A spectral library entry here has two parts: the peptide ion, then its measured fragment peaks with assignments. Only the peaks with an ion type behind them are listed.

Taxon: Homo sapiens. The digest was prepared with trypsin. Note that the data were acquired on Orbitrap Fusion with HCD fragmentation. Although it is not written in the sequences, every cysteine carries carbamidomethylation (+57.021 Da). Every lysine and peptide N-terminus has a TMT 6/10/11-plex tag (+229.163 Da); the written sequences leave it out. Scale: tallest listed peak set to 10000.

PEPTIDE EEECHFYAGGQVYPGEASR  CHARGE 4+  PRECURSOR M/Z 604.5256
<pre>
1) {616.305, 10000} (y6)
2) {136.076, 3819} (immonium Y)
3) {769.333, 3726} (b11++)
4) {519.252, 2071} (y5)
5) {308.656, 2014} (y6++)
6) {760.328, 1890} (b11-H2O++)
7) {818.868, 1665} (b12++)
8) {705.309, 1278} (b10++)
9) {230.170, 1016} (cleaved tag)
10) {175.119, 1008} (y1)
11) {779.368, 829} (y7)
12) {696.299, 717} (b10-H2O++)
13) {639.275, 522} (b8-H2O++)
14) {110.071, 508} (immonium H)
15) {648.284, 478} (b8++)
16) {333.187, 447} (y3)
17) {612.765, 427} (b7++)
18) {462.231, 357} (y4)
19) {809.862, 356} (b12-H2O++)
20) {667.788, 327} (b9-H2O++)
21) {598.294, 322} (y6-H2O)
22) {599.283, 294} (b3-H2O)
23) {676.795, 278} (b9++)
24) {102.054, 264} (immonium E)
25) {284.123, 261} (internal PGE)
26) {390.188, 231} (y7++)
27) {155.081, 212} (internal PG)
28) {355.161, 203} (internal PGEA)
29) {243.108, 188} (internal GGQ)
30) {101.070, 178} (immonium Q)
</pre>
Estimated confidence: secure, 99%

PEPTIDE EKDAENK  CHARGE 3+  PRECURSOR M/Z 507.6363
<pre>
1) {416.252, 10000} (b3++)
2) {230.170, 7203} (cleaved tag)
3) {690.399, 5888} (y4)
4) {376.275, 3661} (y1)
5) {490.319, 3272} (y2)
6) {516.292, 1801} (b5++)
7) {581.848, 1786} (y6++)
8) {673.375, 1662} (y4-NH3)
9) {502.296, 1574} (p-NH3+++ isotope)
10) {501.964, 1517} (p-NH3+++)
11) {501.632, 1307} (p-H2O+++)
12) {573.317, 1072} (b6++)
13) {619.363, 1003} (y3)
14) {359.214, 993} (b1)
15) {451.774, 877} (b4++)
16) {805.427, 816} (y5)
17) {831.503, 610} (b3)
18) {788.409, 510} (y5-NH3)
</pre>
Estimated confidence: secure, 99%

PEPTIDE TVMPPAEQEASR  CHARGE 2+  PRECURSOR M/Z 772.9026
<pre>
1) {984.474, 10000} (y9)
2) {561.327, 7174} (b3)
3) {430.286, 5034} (b2)
4) {230.170, 3410} (cleaved tag)
5) {1115.515, 3220} (y10)
6) {331.217, 3203} (b1)
7) {1214.584, 2385} (y11)
8) {887.422, 1728} (y8)
9) {590.290, 1320} (y5)
10) {955.513, 1270} (b7)
11) {967.451, 1156} (y9-NH3)
12) {333.187, 1147} (y3)
13) {763.897, 1141} (p-H2O++)
14) {402.291, 1135} (a2)
15) {175.119, 1056} (y1)
16) {533.332, 1046} (a3)
17) {303.223, 868} (a1)
18) {826.468, 742} (b6)
19) {412.276, 583} (b2-H2O)
20) {1212.612, 522} (b9)
21) {492.740, 496} (y9++)
22) {658.379, 448} (b4)
23) {966.467, 430} (y9-H2O)
24) {245.125, 428} (y2-NH3)
25) {652.297, 385} (internal PPAEQE)
26) {395.191, 366} (internal PPAE)
27) {523.253, 341} (internal PPAEQ)
28) {258.108, 329} (internal EQ)
29) {158.092, 324} (y1-NH3)
30) {316.161, 286} (y3-NH3)
31) {262.151, 256} (y2)
32) {790.371, 241} (y7)
33) {1283.646, 230} (b10)
34) {112.087, 210} (immonium R-NH3)
35) {1084.572, 188} (b8 isotope)
36) {1083.568, 184} (b8)
37) {1098.500, 183} (y10-H2O isotope)
38) {462.233, 178} (y4)
39) {870.400, 176} (y8-NH3)
40) {719.333, 170} (y6)
41) {1097.505, 166} (y10-H2O)
42) {266.150, 158} (internal PPA)
43) {101.071, 144} (immonium Q)
44) {444.217, 141} (y8++)
45) {573.266, 141} (y5-NH3)
</pre>
Estimated confidence: secure, 99%

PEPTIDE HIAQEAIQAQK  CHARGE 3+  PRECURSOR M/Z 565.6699
<pre>
1) {575.371, 10000} (y3)
2) {404.729, 9253} (b5++)
3) {440.248, 9019} (b6++)
4) {879.489, 7500} (b6)
5) {703.431, 7422} (y4)
6) {504.334, 6958} (y2)
7) {376.276, 6709} (y1)
8) {551.351, 4800} (b3)
9) {340.208, 3723} (b4++)
10) {686.404, 3699} (y4-NH3)
11) {230.170, 3552} (cleaved tag)
12) {808.453, 3423} (b5)
13) {480.313, 2732} (b2)
14) {367.229, 2458} (b1)
15) {679.409, 2164} (b4)
16) {992.574, 2125} (b7)
17) {487.307, 1989} (y2-NH3)
18) {816.515, 1470} (y5)
19) {101.071, 1350} (immonium Q)
20) {329.145, 1176} (internal AQE)
21) {431.735, 934} (b6-NH3++)
22) {200.103, 843} (internal AQ)
23) {242.150, 751} (internal IQ)
24) {685.422, 667} (y4-H2O)
25) {851.495, 606} (a6)
26) {276.178, 601} (b3++)
27) {244.157, 591} (y2-NH3++)
28) {102.055, 590} (immonium E)
29) {258.108, 563} (internal QE)
30) {311.135, 531} (internal AQE-H2O)
31) {396.215, 508} (b5-NH3++)
32) {183.076, 503} (internal EA-H2O)
33) {486.325, 499} (y2-H2O)
34) {780.458, 421} (a5)
35) {201.087, 392} (internal EA)
36) {964.581, 390} (a7)
37) {887.550, 384} (y6)
38) {560.820, 376} (b8++)
39) {240.660, 372} (b2++)
40) {496.791, 372} (b7++)
41) {431.242, 341} (b6-H2O++)
42) {558.348, 330} (y3-NH3)
43) {862.468, 315} (b6-NH3)
44) {172.108, 310} (internal AQ-CO)
45) {252.670, 310} (y2++)
46) {313.187, 303} (internal IAQ)
47) {596.336, 294} (b9++)
48) {452.318, 283} (a2)
49) {110.071, 280} (immonium H)
</pre>
Estimated confidence: secure, 99%